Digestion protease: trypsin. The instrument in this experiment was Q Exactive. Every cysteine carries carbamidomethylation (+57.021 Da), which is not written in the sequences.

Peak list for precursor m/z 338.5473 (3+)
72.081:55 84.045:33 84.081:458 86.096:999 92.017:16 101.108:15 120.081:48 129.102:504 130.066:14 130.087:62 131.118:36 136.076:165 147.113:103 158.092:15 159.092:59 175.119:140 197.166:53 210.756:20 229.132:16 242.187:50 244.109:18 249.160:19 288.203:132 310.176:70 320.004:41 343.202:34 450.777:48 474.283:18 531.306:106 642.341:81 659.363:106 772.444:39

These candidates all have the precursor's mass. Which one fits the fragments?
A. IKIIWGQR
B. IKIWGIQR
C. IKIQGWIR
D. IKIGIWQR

Choice C, IKIQGWIR.

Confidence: very strong, 99%
Peak identities: 84.05 -> immonium Q-NH3, 84.08 -> immonium K-NH3, 86.10 -> immonium L/I, 101.11 -> immonium K, 158.09 -> y1-NH3, 159.09 -> immonium W, 175.12 -> y1, 229.13 -> y3-NH3^2, 242.19 -> b2, 244.11 -> int. GW, 288.20 -> y2, 450.78 -> y7^2, 474.28 -> y3, 531.31 -> y4, 642.34 -> y5-NH3, 659.36 -> y5, 772.44 -> y6